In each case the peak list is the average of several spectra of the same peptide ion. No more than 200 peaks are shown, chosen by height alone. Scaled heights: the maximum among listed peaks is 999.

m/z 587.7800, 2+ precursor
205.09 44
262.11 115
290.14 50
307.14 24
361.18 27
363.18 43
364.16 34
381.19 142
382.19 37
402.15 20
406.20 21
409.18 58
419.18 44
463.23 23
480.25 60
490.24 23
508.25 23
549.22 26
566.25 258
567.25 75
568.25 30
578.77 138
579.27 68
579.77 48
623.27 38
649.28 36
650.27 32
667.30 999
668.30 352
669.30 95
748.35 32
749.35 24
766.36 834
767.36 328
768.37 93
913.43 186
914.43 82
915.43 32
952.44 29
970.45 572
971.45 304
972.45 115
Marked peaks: 290.14 (y2 +DR); 419.18 (y3 +E); 566.25 (y4 +F); 667.30 (y5 +T); 766.36 (y6 +V); 913.43 (y7 +F); 970.45 (y8 +G); 205.09 (b2 +GF); 262.11 (b3 +G); 409.18 (b4 +F); 508.25 (b5 +V); 402.15 (y3-NH3); 549.22 (y4-NH3); 649.28 (y5-H2O); 650.27 (y5-NH3); 748.35 (y6-H2O); 952.44 (y8-H2O); 490.24 (b5-H2O); 381.19 (a4); 480.25 (a5); 578.77 (p-H2O(2+)); 382.19 (a4 M+1); 567.25 (y4 M+1); 568.25 (y4 M+2); 579.27 (p-H2O(2+) M+1); 579.77 (p-H2O(2+) M+2); 668.30 (y5 M+1); 669.30 (y5 M+2); 749.35 (y6-H2O M+1); 767.36 (y6 M+1); 768.37 (y6 M+2); 914.43 (y7 M+1); 915.43 (y7 M+2); 971.45 (y8 M+1); 972.45 (y8 M+2)
Best match: GFGFVTFEDR
Assignment confidence: almost certain
Share of listed intensity explained: 96%; Bonds covered: 7 of 9

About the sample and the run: The sample originates from Zea mays. The data were collected using CID fragmentation.